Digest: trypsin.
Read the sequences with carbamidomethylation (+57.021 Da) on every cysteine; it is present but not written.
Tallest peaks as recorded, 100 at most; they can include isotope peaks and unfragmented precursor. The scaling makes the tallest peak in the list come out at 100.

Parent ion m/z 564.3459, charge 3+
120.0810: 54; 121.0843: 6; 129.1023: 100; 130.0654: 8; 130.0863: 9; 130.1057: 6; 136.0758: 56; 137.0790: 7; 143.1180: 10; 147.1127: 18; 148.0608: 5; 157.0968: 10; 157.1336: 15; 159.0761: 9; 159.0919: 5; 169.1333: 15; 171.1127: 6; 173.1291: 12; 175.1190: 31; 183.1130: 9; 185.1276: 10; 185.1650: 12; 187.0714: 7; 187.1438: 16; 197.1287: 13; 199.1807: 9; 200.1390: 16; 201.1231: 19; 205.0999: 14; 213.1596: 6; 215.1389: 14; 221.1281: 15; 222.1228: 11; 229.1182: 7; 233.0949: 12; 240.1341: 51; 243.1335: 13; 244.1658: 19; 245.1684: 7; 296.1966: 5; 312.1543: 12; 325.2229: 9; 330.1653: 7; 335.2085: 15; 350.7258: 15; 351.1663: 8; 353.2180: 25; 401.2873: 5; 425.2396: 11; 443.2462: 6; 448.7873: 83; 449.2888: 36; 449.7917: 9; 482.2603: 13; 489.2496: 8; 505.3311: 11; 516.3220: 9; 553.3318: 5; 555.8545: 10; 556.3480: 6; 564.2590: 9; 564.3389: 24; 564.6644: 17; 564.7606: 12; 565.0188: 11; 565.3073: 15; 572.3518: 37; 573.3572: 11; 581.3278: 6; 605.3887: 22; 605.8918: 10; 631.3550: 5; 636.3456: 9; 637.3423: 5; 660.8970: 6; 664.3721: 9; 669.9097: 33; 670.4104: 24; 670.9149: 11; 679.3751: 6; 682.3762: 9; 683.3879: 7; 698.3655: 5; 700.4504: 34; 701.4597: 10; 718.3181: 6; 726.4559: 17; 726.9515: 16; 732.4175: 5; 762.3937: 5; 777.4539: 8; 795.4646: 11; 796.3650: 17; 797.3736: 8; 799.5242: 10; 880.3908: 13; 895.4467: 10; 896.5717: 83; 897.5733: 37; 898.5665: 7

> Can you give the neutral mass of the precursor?
Using (m/z − 1.00728) × 3, the mass is 1690.016 Da.

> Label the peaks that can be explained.
175.1190 (y1 +R); 401.2873 (y3 +II); 572.3518 (y5 +GN); 700.4504 (y6 +K); 350.7258 (y6²⁺); 799.5242 (y7 +V); 896.5717 (y8 +P); 448.7873 (y8²⁺); 505.3311 (y9²⁺ +I); 555.8545 (y10²⁺ +T); 605.3887 (y11²⁺ +V); 669.9097 (y12²⁺ +E); 726.4559 (y13²⁺ +I); 240.1341 (b2 +[-17.0265]-QK); 353.2180 (b3 +I); 482.2603 (b4 +E); 581.3278 (b5 +V); 682.3762 (b6 +T); 795.4646 (b7 +I); 660.8970 (y12-H2O²⁺); 222.1228 (b2-H2O); 335.2085 (b3-H2O); 664.3721 (b6-H2O); 777.4539 (b7-H2O); 325.2229 (a3); 553.3318 (a5); 169.1333 (internal-PV-CO); 173.1291 (internal-VT-CO); 183.1130 (internal-VT-H2O); 187.1438 (internal-TI-CO); 197.1287 (internal-PV); 201.1231 (internal-VT); 215.1389 (internal-TI); 229.1182 (internal-EV); 243.1335 (internal-IE); 312.1543 (internal-EVT-H2O); 330.1653 (internal-EVT); 449.2888 (y8²⁺ isotope); 449.7917 (y8²⁺ 2nd isotope); 573.3572 (y5 isotope); 605.8918 (y11²⁺ isotope); 670.4104 (y12²⁺ isotope); 670.9149 (y12²⁺ 2nd isotope); 701.4597 (y6 isotope); 726.9515 (y13²⁺ isotope); 897.5733 (y8 isotope)

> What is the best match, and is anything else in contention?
{"[-17.0265]-QKIEVTIPVKGNIIR": "99%"}

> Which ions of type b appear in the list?
b2, b3, b4, b5, b6 and b7.

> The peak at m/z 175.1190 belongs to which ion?
m/z 175.1190 is labelled y1, which refers to the last residue (R), charge 1+.

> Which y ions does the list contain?
y1, y3, y5, y6, y7, y8, y9, y10, y11, y12 and y13.